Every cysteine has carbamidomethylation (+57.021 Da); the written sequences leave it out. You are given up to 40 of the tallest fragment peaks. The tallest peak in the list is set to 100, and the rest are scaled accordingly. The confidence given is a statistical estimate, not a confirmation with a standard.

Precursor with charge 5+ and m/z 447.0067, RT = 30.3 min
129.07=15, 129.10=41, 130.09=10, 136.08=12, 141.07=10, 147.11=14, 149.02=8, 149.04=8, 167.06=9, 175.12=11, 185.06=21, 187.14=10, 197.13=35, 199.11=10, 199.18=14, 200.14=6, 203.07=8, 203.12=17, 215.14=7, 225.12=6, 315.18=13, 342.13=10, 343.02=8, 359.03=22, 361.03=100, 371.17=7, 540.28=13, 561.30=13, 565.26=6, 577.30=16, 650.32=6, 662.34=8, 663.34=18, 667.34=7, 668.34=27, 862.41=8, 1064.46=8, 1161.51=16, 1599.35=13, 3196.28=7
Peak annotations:
mz,ion
129.10,y1-18
130.09,y1-17
147.11,y1
215.14,a2
225.12,b2-18
561.30,y4
862.41,y6
1064.46,y8
1161.51,y9
Likeliest peptide: EIDDPEDKKPSDWDEREK (probable)
Modified residues: none | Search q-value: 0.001 | Source protein: SmIrV1 protein (Q04702) | Position in protein: 253-270 | Species: Schistosoma mansoni

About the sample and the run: Biological source: Schistosoma mansoni. Dissected worm fragments were sonicated, denatured with RapiGest, reduced, alkylated and trypsin-digested; 700 ng of peptides per run were separated over a 90 min gradient on a Q Exactive HF in positive mode with Top16 DDA. Digested with trypsin. Tandem mass spectra were obtained on Q Exactive HF.